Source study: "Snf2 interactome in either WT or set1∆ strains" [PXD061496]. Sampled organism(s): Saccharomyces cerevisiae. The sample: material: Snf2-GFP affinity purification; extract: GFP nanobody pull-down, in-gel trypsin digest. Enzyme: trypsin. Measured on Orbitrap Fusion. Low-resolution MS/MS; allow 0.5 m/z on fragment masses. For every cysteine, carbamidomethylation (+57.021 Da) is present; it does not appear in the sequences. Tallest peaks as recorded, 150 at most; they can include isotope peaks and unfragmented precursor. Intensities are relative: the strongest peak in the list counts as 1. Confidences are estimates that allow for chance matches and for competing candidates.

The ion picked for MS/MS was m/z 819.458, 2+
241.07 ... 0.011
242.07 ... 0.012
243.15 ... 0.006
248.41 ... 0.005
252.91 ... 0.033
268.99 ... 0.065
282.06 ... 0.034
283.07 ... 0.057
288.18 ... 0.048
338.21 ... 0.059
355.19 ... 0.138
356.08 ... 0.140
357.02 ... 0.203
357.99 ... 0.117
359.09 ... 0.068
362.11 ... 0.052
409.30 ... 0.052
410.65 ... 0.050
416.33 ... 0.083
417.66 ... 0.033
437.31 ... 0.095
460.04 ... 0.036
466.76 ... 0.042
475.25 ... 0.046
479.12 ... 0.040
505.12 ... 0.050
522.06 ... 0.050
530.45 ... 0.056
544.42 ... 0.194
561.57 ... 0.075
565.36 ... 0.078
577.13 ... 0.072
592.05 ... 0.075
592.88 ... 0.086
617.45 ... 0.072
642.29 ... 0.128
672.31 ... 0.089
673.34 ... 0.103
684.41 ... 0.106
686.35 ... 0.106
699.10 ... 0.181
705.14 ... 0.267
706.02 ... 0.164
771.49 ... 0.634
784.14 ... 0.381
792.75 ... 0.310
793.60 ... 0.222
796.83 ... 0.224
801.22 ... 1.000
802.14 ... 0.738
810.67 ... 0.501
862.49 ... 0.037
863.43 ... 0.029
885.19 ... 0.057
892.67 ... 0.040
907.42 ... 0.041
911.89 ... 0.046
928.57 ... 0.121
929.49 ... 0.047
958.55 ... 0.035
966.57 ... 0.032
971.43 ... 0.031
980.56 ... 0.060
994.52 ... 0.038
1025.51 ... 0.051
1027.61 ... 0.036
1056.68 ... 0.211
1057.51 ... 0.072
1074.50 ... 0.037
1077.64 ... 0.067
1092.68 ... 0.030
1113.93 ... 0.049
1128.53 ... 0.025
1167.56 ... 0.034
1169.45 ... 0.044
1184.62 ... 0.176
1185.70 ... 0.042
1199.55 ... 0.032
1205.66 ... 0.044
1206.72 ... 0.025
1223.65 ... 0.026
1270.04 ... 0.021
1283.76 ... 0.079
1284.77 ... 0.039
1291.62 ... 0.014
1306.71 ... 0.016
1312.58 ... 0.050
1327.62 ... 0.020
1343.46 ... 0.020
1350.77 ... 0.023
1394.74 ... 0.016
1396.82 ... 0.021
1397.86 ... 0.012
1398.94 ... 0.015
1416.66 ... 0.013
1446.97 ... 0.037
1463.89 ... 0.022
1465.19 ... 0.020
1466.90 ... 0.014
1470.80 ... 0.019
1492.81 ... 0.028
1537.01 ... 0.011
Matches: {"QLLVQQQQQQQLR": "99%"}
Theoretical neutral mass: 1636.9009 Da
Explained intensity: 29%
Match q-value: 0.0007
Protein match: SWI/SNF chromatin-remodeling complex subunit SNF5 (SNF5, P18480)
Protein positions: 188-200
Precursor neutral mass: 1636.901 Da
Assigned peaks: 288.18: y2; 338.21: b3-17; 355.19: b3; 416.33: y3; 437.31: b4-17; 544.42: y4; 565.36: b5-17; 592.88: y9(2+); 642.29: y10(2+); 672.31: y5; 699.10: y11(2+); 810.67: precursor-18(2+); 928.57: y7; 929.49: y7 isotope; 966.57: b8; 1056.68: y8; 1057.51: y8 isotope; 1077.64: b9-17; 1167.56: y9-17; 1184.62: y9; 1185.70: y9 isotope; 1205.66: b10-17; 1206.72: b10-17 isotope; 1283.76: y10; 1284.77: y10 isotope; 1350.77: b11; 1396.82: y11; 1397.86: y11 isotope; 1463.89: b12; 1492.81: y12-17